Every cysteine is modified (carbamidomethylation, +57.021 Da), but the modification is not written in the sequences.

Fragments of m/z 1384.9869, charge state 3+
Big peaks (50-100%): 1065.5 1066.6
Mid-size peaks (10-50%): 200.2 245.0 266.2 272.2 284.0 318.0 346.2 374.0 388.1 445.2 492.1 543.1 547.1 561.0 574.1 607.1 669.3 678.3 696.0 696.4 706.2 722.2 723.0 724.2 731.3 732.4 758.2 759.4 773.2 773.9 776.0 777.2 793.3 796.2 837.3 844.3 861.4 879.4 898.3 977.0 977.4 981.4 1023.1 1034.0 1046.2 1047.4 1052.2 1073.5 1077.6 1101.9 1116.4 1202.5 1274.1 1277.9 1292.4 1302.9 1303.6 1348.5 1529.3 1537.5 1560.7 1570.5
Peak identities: 492.1 is y4, 758.2 is y6 +HE, 1065.5 is y9 +PPL, 1202.5 is y10 +H, 1303.6 is y11 +T, 1560.7 is y14 +GSL, 678.3 is b6, 793.3 is b7 +D, 977.4 is b9 +PS, 1066.6 is y9 isotope
ID: APFTNFDPSVLLPSCTDYWAYFGSLTHPPLHESVTW
Confidence: 0.90
Mods: only the fixed ones
Explained intensity: 25%
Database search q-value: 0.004
Measured neutral mass: 4151.939 Da

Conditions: Digestion: trypsin. The fragments were produced by HCD. Expect fragment mass errors of up to 0.5 m/z.